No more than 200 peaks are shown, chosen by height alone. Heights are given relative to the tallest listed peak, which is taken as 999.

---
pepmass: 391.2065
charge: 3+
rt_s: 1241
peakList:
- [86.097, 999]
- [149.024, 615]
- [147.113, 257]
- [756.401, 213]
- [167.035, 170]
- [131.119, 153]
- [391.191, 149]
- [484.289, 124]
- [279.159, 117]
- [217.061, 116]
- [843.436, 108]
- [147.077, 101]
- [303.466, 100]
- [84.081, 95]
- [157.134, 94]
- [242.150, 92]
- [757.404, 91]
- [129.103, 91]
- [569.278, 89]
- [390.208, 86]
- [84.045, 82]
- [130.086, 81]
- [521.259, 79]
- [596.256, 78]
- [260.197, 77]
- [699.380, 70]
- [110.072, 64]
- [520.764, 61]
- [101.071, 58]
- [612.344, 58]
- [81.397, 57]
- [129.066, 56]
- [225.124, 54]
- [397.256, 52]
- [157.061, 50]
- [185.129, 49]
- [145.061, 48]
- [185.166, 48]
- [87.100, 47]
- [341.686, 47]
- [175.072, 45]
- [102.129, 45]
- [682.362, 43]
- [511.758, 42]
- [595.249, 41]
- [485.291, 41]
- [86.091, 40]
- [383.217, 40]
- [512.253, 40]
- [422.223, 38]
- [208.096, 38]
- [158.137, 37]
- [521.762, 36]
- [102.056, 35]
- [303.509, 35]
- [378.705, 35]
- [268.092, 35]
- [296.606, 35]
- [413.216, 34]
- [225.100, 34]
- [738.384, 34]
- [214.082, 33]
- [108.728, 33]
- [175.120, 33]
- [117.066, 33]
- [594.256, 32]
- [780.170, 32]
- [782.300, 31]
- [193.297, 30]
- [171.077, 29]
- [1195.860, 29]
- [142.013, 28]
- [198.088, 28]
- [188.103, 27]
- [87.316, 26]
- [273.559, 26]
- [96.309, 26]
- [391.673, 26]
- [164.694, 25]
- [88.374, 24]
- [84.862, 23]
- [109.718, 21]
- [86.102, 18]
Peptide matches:
- IQSSGSQSHLK: firm
Mods: none
Monoisotopic mass: 1170.5993 Da
Cleavages seen: 9 of 10
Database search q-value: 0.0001
Source protein: SD05640p (cher, Q8T3K7)
Ion assignments: 84.045 = imm Q-NH3 | 84.081 = imm K-NH3 | 86.097 = imm L/I | 87.100 = imm L/I isotope | 101.071 = imm Q | 110.072 = imm H | 117.066 = SG-CO internal | 129.103 = y(1)-H2O | 130.086 = y(1)-NH3 | 145.061 = SG internal | 147.077 = SS-CO internal | 147.113 = y(1) | 157.061 = SS-H2O internal | 175.072 = SS internal | 225.100 = SH internal | 225.124 = b(2)-NH3 | 242.150 = b(2) | 260.197 = y(2) | 378.705 = y(7)++ | 397.256 = y(3) | 413.216 = y(8)-H2O++ | 422.223 = y(8)++ | 484.289 = y(4) | 485.291 = y(4) isotope | 520.764 = y(10)-H2O++ | 612.344 = y(5) | 699.380 = y(6) | 738.384 = y(7)-H2O | 756.401 = y(7) | 757.404 = y(7) isotope | 843.436 = y(8)

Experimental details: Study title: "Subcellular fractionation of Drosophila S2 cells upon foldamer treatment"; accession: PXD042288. This sample is of Drosophila melanogaster origin. Experimental condition: material: cultured cells; medium: Schneider's Drosophila medium; time: 48 h. The protein sample was treated with trypsin for digestion. Mass spectrometer Q Exactive HF, fragmentation HCD.